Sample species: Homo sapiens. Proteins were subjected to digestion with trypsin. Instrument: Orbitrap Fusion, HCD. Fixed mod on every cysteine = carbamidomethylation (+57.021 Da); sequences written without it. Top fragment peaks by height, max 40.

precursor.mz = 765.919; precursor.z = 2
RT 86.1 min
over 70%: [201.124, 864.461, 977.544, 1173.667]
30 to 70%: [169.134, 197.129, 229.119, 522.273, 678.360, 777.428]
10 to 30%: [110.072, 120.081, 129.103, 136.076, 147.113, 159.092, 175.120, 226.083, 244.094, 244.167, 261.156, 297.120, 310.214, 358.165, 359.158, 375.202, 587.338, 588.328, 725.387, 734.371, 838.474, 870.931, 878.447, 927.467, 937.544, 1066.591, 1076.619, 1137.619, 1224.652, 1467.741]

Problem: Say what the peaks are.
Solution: 147.11 [y1], 261.16 [y2], 375.20 [y3], 522.27 [y4], 678.36 [y6], 777.43 [y7], 864.46 [y8], 977.54 [y9], 1076.62 [y10], 1173.67 [y11], 587.34 [y11^2], 229.12 [b2], 358.17 [b3], 129.10 [y1-H2O], 201.12 [a2], 169.13 [PV-CO internal], 197.13 [PV internal], 310.21 [PVL internal], 120.08 [imm(F)]

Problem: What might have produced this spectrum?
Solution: DLEPVLSVGVFNNK
Estimated confidence: very high, 99%
Other contenders: n/a

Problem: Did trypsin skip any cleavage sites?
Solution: Count: 0.

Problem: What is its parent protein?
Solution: Torsin-1B (TOR1B, O14657), residues 242 to 255.